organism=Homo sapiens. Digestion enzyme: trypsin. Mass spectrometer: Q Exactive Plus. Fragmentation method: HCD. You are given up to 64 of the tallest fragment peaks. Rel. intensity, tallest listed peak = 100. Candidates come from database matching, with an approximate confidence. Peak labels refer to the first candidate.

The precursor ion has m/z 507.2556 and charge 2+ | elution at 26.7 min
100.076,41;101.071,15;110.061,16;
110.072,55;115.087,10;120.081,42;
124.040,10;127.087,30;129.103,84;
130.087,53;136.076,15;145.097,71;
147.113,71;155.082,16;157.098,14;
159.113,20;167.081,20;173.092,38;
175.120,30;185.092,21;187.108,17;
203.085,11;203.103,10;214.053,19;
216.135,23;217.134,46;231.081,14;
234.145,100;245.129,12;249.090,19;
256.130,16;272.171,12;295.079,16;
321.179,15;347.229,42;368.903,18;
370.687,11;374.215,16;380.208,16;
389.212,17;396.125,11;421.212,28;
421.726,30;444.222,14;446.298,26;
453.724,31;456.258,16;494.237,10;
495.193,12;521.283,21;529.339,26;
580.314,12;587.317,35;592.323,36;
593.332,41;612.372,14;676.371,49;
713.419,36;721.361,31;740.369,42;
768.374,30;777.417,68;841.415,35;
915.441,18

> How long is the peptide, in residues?
Residues: 9.

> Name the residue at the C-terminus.
The residue is lysine (K).

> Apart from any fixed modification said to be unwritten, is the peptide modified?
Yes, it bears oxidation on M4 and oxidation on M5.

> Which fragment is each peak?
ion	m/z
y1 +K	147.113
y2 +S	234.145
y3 +L	347.229
y4 +V	446.298
y5 +M[Oxidation]	593.332
y6 +M[Oxidation]	740.369
y6++	370.687
y7 +T	841.415
y7++	421.212
b2 +AT	173.092
y1-H2O	129.103
y1-NH3	130.087
y2-H2O	216.135
y6-CH4SO	676.371
y7-CH4SO	777.417
y7-CH4SO++	389.212
b2-H2O	155.082
b3-H2O	256.130
a2	145.097
internal TM[Oxidation]M[Oxidation]	396.125
internal TM[Oxidation]M[Oxidation]V	495.193

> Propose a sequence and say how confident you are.
  ATTM[Oxidation]M[Oxidation]VLSK | 0.99

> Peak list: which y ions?
y1, y2, y3, y4, y5, y6 and y7.

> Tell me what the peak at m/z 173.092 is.
The m/z 173.092 peak is b2, meaning the first 2 residues (AT), charge 1+.

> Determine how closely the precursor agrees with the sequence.
The m/z should be 507.2539 in theory, so the error is +3.3 ppm.